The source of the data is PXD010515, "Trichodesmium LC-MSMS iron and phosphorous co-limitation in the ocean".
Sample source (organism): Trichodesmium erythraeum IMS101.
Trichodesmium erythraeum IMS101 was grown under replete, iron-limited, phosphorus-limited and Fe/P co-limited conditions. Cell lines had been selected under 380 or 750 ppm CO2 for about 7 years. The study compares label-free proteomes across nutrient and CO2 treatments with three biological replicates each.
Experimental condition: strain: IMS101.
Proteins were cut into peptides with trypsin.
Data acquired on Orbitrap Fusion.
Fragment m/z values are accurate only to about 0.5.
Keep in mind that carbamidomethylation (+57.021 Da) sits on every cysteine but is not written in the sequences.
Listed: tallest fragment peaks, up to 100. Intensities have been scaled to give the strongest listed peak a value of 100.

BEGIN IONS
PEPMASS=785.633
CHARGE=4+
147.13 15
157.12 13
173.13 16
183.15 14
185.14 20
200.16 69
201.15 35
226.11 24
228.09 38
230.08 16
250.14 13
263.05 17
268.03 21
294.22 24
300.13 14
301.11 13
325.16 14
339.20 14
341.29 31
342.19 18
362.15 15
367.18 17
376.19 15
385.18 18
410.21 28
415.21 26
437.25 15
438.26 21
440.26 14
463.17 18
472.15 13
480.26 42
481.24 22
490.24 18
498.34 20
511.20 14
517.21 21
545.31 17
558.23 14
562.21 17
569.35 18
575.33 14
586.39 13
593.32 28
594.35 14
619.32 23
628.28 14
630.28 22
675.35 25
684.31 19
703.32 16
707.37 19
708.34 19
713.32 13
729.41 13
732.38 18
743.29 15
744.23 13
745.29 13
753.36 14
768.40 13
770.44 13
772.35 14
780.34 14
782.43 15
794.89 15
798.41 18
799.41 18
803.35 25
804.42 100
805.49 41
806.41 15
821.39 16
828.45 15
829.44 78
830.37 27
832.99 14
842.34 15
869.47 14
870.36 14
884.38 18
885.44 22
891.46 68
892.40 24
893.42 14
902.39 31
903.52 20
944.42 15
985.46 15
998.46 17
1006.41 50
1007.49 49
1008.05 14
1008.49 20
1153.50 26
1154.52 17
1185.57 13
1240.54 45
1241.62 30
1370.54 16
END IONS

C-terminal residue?
K, lysine.

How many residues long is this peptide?
The peptide is 29 residues long.

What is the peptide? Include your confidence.
NILSLM(ox)DVPSTVLADNAESFDSPNLGEFK
Estimated probability: 99%

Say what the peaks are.
147.13 = y1, 200.16 = a2, 228.09 = b2, 294.22 = y2, 341.29 = b3, 410.21 = b4-H2O, 463.17 = y4-NH3, 480.26 = y4, 575.33 = y5-H2O, 593.32 = y5, 594.35 = y5 13C, 707.37 = y6, 803.35 = b7, 804.42 = y7, 805.49 = y7 13C, 884.38 = b8-H2O, 885.44 = b8-NH3, 891.46 = y8, 892.40 = y8 13C, 902.39 = b8, 903.52 = b8 13C, 1006.41 = y9, 1153.50 = y10, 1154.52 = y10 13C, 1240.54 = y11, 1241.62 = y11 13C

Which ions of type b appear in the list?
b2, b3, b7 and b8.

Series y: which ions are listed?
y1, y2, y4, y5, y6, y7, y8, y9, y10 and y11.

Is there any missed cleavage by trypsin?
Zero missed sites.